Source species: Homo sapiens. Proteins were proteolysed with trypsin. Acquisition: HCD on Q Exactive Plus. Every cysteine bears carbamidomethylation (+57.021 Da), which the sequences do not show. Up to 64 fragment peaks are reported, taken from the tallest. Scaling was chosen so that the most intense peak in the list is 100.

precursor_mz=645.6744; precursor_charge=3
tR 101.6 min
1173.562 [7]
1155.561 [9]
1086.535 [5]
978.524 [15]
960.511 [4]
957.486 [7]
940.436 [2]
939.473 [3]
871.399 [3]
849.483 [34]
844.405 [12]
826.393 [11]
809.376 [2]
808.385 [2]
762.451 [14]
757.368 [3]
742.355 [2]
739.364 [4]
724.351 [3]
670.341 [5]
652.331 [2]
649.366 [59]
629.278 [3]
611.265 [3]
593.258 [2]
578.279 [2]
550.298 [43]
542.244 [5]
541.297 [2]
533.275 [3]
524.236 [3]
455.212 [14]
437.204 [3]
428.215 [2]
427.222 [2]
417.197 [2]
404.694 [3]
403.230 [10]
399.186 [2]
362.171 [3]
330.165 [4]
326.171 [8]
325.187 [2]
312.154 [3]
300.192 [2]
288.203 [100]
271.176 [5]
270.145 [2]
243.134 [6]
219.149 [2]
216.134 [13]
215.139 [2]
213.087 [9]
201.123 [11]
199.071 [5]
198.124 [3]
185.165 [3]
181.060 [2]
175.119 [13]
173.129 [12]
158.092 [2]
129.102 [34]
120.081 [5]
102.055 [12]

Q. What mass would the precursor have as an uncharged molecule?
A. 1934.001 Da, where the mass equals 3 times (m/z − 1.00728).

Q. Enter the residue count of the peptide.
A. Peptide length = 17 residues.

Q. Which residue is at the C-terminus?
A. R, that is, arginine.

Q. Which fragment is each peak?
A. 102.055: imm(E) | 120.081: imm(F) | 158.092: y1-NH3 | 173.129: internal SL-CO | 175.119: y1 | 198.124: b2-H2O | 201.123: internal SL | 213.087: internal PD | 215.139: internal LE-CO | 216.134: b2 | 243.134: internal LE | 271.176: y2-NH3 | 288.203: y2 | 300.192: internal SLV | 312.154: internal LES-H2O | 325.187: y5(2+) | 326.171: internal PDL | 330.165: internal LES | 362.171: internal VFD | 403.230: y3 | 417.197: internal LESS | 428.215: b4 | 455.212: internal PDLE | 533.275: y4-NH3 | 541.297: b5 | 542.244: internal PDLES | 550.298: y4 | 578.279: b11-H2O(2+) | 629.278: internal PDLESS | 649.366: y5 | 652.331: b6-H2O | 670.341: b6 | 739.364: b7-H2O | 757.368: b7 | 762.451: y6 | 826.393: b8-H2O | 844.405: b8 | 849.483: y7 | 939.473: b9-H2O | 957.486: b9 | 960.511: y8-H2O | 978.524: y8 | 1086.535: b10 | 1155.561: b11-H2O | 1173.562: b11

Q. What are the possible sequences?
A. SKPDLESSLESLVFDLR
Chance of being right: 98%

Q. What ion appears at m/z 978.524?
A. m/z 978.524 = y8; the last 8 residues (ESLVFDLR), charge 1+.

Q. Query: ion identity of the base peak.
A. Ion y2 is the peak at m/z 288.203: the last 2 residues (LR), charge 1+.

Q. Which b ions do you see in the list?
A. b2, b4, b5, b6, b7, b8, b9, b10 and b11.

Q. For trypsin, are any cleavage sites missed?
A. No.